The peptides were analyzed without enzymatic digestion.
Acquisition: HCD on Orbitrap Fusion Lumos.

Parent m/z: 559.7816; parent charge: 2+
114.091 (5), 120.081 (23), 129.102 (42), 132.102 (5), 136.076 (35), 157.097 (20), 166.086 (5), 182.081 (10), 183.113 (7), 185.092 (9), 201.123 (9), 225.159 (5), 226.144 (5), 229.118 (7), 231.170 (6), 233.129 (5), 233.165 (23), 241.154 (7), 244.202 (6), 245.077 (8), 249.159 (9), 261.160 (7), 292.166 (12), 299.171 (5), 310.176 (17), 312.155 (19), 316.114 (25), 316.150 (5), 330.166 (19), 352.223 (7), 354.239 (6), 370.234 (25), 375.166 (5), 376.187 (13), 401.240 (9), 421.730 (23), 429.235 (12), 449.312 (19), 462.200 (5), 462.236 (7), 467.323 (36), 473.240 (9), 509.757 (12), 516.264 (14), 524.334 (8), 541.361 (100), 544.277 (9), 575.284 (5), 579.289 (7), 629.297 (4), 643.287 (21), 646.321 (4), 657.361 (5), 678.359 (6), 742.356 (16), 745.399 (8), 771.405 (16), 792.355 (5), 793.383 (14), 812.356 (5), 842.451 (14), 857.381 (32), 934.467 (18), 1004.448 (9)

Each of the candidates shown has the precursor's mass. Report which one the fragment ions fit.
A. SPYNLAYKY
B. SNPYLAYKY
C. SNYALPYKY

A, that is, SPYNLAYKY. The number of matched b and y ions is 12 for A, 9 for B and 5 for C.

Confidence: high, 99%
Matched peaks: 136.076 Imm-Y | 157.097 a2 | 182.081 y1 | 185.092 b2 | 292.166 y2-H2O | 299.171 int. NLA | 310.176 y2 | 375.166 int. PYN | 462.200 b4 | 462.236 int. YNLA | 473.240 y3 | 516.264 y8++ | 544.277 y4 | 575.284 b5 | 629.297 b6-NH3 | 646.321 b6 | 657.361 y5 | 771.405 y6 | 792.355 b7-NH3 | 934.467 y7